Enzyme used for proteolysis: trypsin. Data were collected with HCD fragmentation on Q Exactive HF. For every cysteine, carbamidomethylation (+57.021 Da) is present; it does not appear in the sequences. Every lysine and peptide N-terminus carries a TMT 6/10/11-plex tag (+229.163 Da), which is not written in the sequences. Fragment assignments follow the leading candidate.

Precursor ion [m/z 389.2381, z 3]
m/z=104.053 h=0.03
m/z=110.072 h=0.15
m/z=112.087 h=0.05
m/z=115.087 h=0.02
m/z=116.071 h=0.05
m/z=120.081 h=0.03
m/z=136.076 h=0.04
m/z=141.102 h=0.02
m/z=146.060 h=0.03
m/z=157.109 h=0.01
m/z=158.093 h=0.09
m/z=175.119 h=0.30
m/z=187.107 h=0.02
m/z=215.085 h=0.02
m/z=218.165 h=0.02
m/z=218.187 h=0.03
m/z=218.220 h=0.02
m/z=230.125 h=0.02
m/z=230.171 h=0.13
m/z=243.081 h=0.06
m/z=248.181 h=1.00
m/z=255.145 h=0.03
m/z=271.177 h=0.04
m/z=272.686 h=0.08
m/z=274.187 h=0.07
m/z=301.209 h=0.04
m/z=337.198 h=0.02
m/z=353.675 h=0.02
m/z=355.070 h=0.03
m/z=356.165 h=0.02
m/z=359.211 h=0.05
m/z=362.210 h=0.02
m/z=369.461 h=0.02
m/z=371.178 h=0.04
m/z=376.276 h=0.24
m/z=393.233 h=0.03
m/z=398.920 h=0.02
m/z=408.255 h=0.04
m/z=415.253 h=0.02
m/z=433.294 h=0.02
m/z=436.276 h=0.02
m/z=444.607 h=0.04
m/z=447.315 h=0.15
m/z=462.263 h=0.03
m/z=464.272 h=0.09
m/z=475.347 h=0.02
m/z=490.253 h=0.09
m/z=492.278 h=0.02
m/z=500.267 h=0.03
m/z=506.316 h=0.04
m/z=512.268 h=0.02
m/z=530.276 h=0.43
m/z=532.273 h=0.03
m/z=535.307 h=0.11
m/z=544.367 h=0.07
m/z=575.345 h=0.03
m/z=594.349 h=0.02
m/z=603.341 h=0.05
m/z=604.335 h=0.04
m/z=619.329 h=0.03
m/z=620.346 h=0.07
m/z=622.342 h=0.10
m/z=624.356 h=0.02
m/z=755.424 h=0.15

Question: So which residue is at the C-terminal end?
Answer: K, lysine.

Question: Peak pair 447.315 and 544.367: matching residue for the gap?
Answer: Observed 97.052, residue mass 97.053, matched to proline (P).

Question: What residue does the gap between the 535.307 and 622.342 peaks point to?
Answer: The separation is 87.035, consistent with serine (S) at residue mass 87.032.

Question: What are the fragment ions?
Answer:
ion	m/z
y1	376.276
y2	447.315
y3	544.367
y3++	272.686
b1	301.209
b2	464.272
b3	535.307
b4	622.342
b4-H2O	604.335
a2	436.276
a4	594.349
imm. Y	136.076
whole tag	230.171

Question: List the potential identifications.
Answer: AYASPAK
Confidence in the match: high, 98%

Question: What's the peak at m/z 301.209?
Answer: Peak at m/z 301.209, assigned b1: the first residue (A), charge 1+.

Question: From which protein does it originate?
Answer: Glutamine amidotransferase-like class 1 domain-containing protein 1 (Gatd1, M0R4Z8), residues 135 to 141.

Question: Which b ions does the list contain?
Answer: b1, b2, b3 and b4.

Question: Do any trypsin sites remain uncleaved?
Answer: No, none.